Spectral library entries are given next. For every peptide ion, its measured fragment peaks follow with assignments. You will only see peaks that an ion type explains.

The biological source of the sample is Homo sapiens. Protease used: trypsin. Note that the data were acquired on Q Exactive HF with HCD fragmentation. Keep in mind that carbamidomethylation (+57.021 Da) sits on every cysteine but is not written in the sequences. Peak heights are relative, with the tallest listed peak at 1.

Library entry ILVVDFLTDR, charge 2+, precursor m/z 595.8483
<peaks>
(86.10;1.00) <immonium L/I>
(120.08;0.37) <immonium F>
(175.12;0.23) <y1>
(185.17;0.04) <int. LV-CO>
(187.14;0.03) <int. LT-CO>
(197.13;0.04) <int. LT-H2O>
(199.18;0.13) <a2>
(213.16;0.04) <int. LV>
(215.14;0.04) <int. LT>
(227.18;0.11) <b2>
(504.28;0.03) <y4>
(587.33;0.04) <precursor-NH3++>
(651.36;0.05) <y5>
(766.38;0.05) <y6>
(865.45;0.07) <y7>
(964.51;0.09) <y8>
</peaks>
Chance of being right: 99%

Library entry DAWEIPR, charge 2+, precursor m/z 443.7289
<peaks>
(70.07;0.36) <immonium P>
(84.05;0.11) <immonium E-H2O>
(86.10;1.00) <immonium L/I>
(88.04;0.06) <a1>
(102.06;0.07) <immonium E>
(159.09;0.65) <immonium W>
(175.12;0.21) <y1>
(187.07;0.11) <b2>
(255.15;0.16) <y2-NH3>
(258.12;0.04) <int. AW>
(272.17;0.26) <y2>
(316.13;0.07) <int. WE>
(342.18;0.32) <y5-NH3++>
(350.69;0.05) <y5++>
(385.26;0.27) <y3>
(496.29;0.10) <y4-H2O>
(514.30;0.55) <y4>
(700.38;0.21) <y5>
</peaks>
Chance of being right: 99%